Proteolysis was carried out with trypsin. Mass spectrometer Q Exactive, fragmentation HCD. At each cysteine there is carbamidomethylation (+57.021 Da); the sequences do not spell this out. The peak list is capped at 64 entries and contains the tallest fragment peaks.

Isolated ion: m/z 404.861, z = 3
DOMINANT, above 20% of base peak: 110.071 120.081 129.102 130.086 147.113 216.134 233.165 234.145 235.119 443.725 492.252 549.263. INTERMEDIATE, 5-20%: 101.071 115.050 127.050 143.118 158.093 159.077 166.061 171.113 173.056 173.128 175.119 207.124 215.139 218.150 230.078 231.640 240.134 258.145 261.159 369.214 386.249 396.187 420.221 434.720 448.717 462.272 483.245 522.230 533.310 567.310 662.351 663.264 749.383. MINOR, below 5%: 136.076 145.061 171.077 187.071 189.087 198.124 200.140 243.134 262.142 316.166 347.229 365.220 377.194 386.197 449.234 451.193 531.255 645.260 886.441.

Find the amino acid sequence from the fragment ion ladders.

The neutral mass of the precursor (m/z 404.861, 3+) is 1211.561 Da.

y-ion series, C-terminus onward, starting at 19.018 (water plus a proton):
y1 147.113: +128.095 = K
y2 218.150: +71.037 = A
y3 365.220: +147.070 = F
y4 462.272: +97.052 = P
y5 533.310: +71.038 = A
y6 662.351: +129.041 = E
y7 749.383: +87.032 = S
y8 886.441: +137.058 = H
The whole peptide (MH+) lies 326.13 above the last y ion, matching tentatively Y + Y

With a proton (1.007) as the starting point, the b ladder from the N-terminus reads:
b(n) 115.050: +114.043 = tentatively N, or G + G
b(n) 230.078: +115.028 = D

Joining the ladders at b 230.078 and y 886.441: 97.06 = P

Combined: <gap 114.043>DPHSEAPFAK. These steps give only the mass of each gap.

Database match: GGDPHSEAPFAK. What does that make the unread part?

The gap of 114.043 is GG, calculated 114.043.
Calculated mass 1211.557 Da; observed 1211.561 Da.

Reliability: very strong, 99%
Assigned peaks:
mz,ion
110.071,imm(H)
115.050,b_2
120.081,imm(F)
129.102,y_1-18
130.086,y_1-17
147.113,y_1
200.140,y_2-18
218.150,y_2
230.078,b_3
231.640,y_4^2+
316.166,internal APF
365.220,y_3
434.720,y_8-18^2+
443.725,y_8^2+
451.193,internal PHSE
462.272,y_4
483.245,y_9-18^2+
492.252,y_9^2+
522.230,internal PHSEA
533.310,y_5
662.351,y_6
749.383,y_7
886.441,y_8